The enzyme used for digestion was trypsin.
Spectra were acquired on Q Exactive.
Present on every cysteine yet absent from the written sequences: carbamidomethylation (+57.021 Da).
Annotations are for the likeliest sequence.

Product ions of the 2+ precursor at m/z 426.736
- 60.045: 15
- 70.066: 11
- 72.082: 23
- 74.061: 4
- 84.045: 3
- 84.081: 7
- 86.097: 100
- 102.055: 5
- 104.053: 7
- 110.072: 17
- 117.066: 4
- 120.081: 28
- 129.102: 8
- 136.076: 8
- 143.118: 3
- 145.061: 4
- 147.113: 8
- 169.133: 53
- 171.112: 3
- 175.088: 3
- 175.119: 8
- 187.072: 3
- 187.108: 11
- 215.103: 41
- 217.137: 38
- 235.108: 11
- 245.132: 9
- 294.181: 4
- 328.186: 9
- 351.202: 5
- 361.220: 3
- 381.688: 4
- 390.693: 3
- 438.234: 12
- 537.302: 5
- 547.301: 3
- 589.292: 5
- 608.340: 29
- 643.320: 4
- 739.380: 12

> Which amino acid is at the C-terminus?
The residue is lysine (K).

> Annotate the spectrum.
y1 +K 147.11; y2 +F 294.18; y3 +G 351.20; y4 +S 438.23; y5 +V 537.30; y6 +A 608.34; y7 +M 739.38; b2 +LM 245.13; y1-H2O 129.10; a2 217.14; internal SG-CO 117.07; internal AV-CO 143.12; internal SG 145.06; internal AV 171.11; internal VS 187.11; immonium S 60.05; immonium V 72.08; immonium K-NH3 84.08; immonium L/I 86.10; immonium M 104.05; immonium F 120.08

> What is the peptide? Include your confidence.
LMAVSGFK
Match probability: 0.99